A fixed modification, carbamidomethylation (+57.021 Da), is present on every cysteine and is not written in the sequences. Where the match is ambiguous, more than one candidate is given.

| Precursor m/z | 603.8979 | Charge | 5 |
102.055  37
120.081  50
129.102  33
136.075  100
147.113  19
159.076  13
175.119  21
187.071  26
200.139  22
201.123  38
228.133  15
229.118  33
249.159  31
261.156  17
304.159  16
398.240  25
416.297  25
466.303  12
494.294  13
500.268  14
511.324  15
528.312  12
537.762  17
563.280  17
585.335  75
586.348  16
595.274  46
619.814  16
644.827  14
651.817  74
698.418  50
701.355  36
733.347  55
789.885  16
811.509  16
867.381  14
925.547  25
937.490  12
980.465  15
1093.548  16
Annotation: 147.113 y1, 416.297 y3, 537.762 y8 2+, 595.274 y9 2+, 651.817 y10 2+, 733.347 y11 2+, 789.885 y12 2+, 229.118 b2, 867.381 b8, 980.465 b9, 1093.548 b10, 129.102 y1-H2O, 200.139 y3-NH3 2+, 619.814 y10-CH4SO 2+, 201.123 a2, 159.076 internal GT, 187.071 internal GE, 102.055 Imm-E, 136.075 Imm-Y
Assignment: VEESGEHVILGTGELYLDCVM[+15.9949]HDLRK 90%
Elemental formula: C129H207N35O44S2
Calculated monoisotopic mass: 3014.4478 Da
Explained intensity: 55%
Cleavages seen: 11 of 25
From protein: 116 kDa U5 small nuclear ribonucleoprotein component (EFTUD2, Q15029)
Position in protein: 621-646

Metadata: Source species: Homo sapiens. Sample conditions: strain: primary erythroid progenitor (CFU-E) cells; material: whole cell lysate; clinical group: healthy donor; treatment: unstimulated, growth factor deprived; method: label-free LC-MS/MS, Q Exactive. Proteolysis was carried out with trypsin. Which fragmentation method? HCD.